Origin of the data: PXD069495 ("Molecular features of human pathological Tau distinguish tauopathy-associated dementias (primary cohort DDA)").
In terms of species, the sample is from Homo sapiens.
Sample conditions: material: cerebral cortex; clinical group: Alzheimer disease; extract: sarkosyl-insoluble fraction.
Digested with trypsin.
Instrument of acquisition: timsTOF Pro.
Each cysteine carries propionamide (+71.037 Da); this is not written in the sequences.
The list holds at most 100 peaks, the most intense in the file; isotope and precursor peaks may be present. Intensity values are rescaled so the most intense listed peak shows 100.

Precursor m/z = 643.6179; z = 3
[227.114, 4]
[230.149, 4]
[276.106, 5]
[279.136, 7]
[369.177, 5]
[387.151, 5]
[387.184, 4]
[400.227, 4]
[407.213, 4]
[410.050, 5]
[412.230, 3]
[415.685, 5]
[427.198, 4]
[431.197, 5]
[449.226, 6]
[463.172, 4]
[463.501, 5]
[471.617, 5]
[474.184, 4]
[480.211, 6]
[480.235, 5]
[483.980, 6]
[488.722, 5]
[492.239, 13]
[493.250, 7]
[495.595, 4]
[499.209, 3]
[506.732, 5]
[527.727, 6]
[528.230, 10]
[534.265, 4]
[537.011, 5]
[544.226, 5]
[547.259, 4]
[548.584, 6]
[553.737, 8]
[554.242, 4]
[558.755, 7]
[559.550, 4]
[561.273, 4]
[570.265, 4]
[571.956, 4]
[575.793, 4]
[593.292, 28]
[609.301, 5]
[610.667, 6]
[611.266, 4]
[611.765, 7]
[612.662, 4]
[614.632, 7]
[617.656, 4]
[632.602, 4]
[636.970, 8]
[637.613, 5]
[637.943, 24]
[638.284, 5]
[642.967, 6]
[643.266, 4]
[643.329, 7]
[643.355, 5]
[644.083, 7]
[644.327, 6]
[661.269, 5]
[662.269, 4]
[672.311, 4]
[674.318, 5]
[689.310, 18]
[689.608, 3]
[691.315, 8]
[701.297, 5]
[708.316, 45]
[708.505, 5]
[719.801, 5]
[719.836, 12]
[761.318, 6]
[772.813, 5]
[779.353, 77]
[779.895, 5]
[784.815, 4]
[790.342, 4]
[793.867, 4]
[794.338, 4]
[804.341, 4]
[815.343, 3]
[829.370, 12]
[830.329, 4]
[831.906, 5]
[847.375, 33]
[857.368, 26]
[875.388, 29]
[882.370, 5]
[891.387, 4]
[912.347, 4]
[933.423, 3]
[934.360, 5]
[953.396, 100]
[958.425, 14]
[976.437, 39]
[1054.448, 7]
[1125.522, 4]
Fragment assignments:
mz,ion
492.239,y4
593.292,y5
708.316,y6
779.353,y7
953.396,y8
1054.448,y9
527.727,y9(2+)
689.310,b7
875.388,b8
976.437,b9
488.722,b9(2+)
611.266,b11(2+)
611.765,y10-H2O(2+)
958.425,b9-H2O
480.211,b9-NH3(2+)
804.341,b15-H2O(2+)
637.613,precursor-H2O(3+)
637.943,precursor-NH3(3+)
387.151,int PSSD
474.184,int PSSDS
Possible identities:
  KSPSSDSWTCADTSTER: 99%
Calculated mass: 1927.8218 Da
Precursor error: +5.2 ppm
Intensity explained: 49%
Backbone bonds with an ion: 7 of 16
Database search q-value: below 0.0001
Protein's organism: Homo sapiens
Observed mass: 1927.832 Da
Order not shown by the fragments: K1-S7, S14-R17